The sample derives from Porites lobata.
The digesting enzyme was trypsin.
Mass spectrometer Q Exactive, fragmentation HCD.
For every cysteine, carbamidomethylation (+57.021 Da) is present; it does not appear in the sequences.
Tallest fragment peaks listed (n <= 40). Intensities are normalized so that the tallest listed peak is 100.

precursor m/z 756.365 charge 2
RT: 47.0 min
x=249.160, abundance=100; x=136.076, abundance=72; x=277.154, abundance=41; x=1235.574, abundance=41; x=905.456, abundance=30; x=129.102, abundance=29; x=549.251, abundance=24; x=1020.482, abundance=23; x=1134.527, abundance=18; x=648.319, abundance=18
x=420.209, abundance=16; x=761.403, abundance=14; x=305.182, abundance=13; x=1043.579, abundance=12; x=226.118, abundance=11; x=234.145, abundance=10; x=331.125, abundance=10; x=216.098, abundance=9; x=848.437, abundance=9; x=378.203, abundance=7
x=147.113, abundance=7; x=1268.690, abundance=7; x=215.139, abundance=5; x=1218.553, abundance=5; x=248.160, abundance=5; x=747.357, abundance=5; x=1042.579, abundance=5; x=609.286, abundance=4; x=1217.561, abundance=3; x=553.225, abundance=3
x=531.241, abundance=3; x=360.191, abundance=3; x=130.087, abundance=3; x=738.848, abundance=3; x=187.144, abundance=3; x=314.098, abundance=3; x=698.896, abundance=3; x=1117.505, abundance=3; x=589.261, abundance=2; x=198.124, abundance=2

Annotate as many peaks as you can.
147.113 (y(1) +K); 234.145 (y(2) +S); 305.182 (y(3) +A); 420.209 (y(4) +D); 549.251 (y(5) +E); 648.319 (y(6) +V); 761.403 (y(7) +L); 848.437 (y(8) +S); 905.456 (y(9) +G); 1020.482 (y(10) +D); 1134.527 (y(11) +N); 1235.574 (y(12) +T); 277.154 (b(2) +YL); 378.203 (b(3) +T); 129.102 (y(1)-H2O); 130.087 (y(1)-NH3); 531.241 (y(5)-H2O); 1117.505 (y(11)-NH3); 1217.561 (y(12)-H2O); 1218.553 (y(12)-NH3); 609.286 (y(12)-H2O 2+); 360.191 (b(3)-H2O); 589.261 (b(5)-H2O); 249.160 (a(2)); 747.357 (prec-H2O 2+); 187.144 (int(LT-CO)); 215.139 (int(LT)); 216.098 (int(TN)); 331.125 (int(TND)); 136.076 (imm. Y)

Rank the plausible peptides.
YLTNDGSLVEDASK
Assignment confidence: firm
Not ruled out: none

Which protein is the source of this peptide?
Fascin-like domain-containing protein (PLOB_00005541, A0ABN8QFW9), residues 200 to 213.

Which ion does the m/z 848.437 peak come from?
The ion y(8) gives the peak at m/z 848.437; it corresponds to the last 8 residues (SLVEDASK), charge 1+.

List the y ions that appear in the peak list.
y1, y2, y3, y4, y5, y6, y7, y8, y9, y10, y11 and y12.

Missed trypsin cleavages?
Count: 0.